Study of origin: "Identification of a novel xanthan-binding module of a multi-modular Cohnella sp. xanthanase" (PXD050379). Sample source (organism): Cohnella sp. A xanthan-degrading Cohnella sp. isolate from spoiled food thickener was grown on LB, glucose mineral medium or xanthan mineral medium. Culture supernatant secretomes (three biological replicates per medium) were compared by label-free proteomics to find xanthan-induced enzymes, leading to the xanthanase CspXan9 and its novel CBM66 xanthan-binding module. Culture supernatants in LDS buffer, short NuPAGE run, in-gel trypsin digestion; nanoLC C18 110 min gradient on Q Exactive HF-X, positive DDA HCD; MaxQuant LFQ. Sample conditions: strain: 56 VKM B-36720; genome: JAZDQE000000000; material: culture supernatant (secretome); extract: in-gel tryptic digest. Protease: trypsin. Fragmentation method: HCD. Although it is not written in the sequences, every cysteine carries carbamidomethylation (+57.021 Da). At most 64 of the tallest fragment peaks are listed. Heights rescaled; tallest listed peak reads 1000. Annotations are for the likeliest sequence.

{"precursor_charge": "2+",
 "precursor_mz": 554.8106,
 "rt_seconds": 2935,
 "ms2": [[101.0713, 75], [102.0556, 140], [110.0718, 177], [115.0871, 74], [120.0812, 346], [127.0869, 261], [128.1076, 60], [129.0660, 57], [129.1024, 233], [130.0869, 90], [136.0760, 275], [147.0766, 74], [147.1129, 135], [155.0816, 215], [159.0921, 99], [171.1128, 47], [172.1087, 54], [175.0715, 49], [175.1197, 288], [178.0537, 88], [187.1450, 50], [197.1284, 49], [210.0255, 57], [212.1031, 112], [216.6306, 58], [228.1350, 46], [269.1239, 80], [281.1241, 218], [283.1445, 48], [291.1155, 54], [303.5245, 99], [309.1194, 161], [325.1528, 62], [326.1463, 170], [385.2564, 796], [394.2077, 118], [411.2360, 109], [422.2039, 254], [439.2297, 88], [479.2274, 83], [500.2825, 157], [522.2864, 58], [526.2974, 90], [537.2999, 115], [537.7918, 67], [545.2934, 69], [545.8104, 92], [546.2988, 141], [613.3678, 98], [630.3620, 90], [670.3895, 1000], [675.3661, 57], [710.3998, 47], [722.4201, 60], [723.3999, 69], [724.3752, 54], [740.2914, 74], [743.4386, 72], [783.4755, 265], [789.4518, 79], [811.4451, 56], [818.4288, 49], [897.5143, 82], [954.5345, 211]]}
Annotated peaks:
- 175.1197: y1 +R
- 385.2564: y3 +PL
- 500.2825: y4 +D
- 613.3678: y5 +L
- 670.3895: y6 +G
- 783.4755: y7 +L
- 897.5143: y8 +N
- 954.5345: y9 +G
- 526.2974: y10++ +P
- 155.0816: b2 +GP
- 212.1031: b3 +G
- 326.1463: b4 +N
- 439.2297: b5 +L
- 309.1194: b4-NH3
- 422.2039: b5-NH3
- 479.2274: b6-NH3
- 127.0869: a2
- 411.2360: a5
- 545.8104: precursor-H2O++
- 546.2988: precursor-NH3++
- 171.1128: internal LG
- 228.1350: internal NL
- 269.1239: internal PGN
Candidate: GPGNLGLDPLR (confidence 99%)
PTMs: none; Molecular formula: C48H81N15O15; Calculated monoisotopic mass: 1107.6037 Da; Precursor error: +2.7 ppm; Matched intensity: 56%; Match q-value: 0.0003; Protein match: Branched-chain-amino-acid aminotransferase (ilvE, A0ABT6TEY2); Position in protein: 97-107; Order not shown by the fragments: P9-L10